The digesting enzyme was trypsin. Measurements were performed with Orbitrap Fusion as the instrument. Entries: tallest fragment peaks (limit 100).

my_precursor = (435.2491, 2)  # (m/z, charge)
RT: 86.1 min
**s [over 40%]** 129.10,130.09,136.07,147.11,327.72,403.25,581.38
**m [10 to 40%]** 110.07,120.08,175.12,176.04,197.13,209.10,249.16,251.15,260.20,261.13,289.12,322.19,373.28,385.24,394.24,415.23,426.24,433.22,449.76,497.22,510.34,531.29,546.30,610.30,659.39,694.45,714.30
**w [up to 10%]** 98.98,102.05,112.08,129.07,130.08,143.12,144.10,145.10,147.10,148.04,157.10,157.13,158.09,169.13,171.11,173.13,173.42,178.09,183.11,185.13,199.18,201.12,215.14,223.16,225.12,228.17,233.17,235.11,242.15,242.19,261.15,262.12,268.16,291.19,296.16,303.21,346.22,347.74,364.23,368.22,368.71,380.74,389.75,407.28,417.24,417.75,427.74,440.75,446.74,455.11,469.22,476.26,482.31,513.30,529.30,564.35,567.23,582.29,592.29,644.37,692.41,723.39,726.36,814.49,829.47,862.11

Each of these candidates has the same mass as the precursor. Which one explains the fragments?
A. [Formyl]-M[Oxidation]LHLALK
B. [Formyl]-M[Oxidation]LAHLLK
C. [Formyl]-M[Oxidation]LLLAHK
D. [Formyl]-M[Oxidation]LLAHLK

B - [Formyl]-M[Oxidation]LAHLLK. Ion matches (b and y): 10 for A, 12 for B, 8 for C and 10 for D.

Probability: 90%
Fragment assignments:
m/z 110.07: Imm-H
m/z 129.10: y1-H2O
m/z 130.09: y1-NH3
m/z 147.11: y1
m/z 148.04: a1
m/z 176.04: b1
m/z 225.12: b2-CH4SO
m/z 242.19: y2-H2O
m/z 260.20: y2
m/z 261.13: a2
m/z 289.12: b2
m/z 291.19: y5 2+
m/z 296.16: b3-CH4SO
m/z 322.19: int LAH
m/z 347.74: y6 2+
m/z 364.23: int HLL
m/z 373.28: y3
m/z 403.25: prec-CH4SO 2+
m/z 426.24: prec-H2O 2+
m/z 433.22: b4-CH4SO
m/z 469.22: a4
m/z 497.22: b4
m/z 510.34: y4
m/z 546.30: b5-CH4SO
m/z 564.35: y5-NH3
m/z 581.38: y5
m/z 592.29: b5-H2O
m/z 610.30: b5
m/z 659.39: b6-CH4SO
m/z 723.39: b6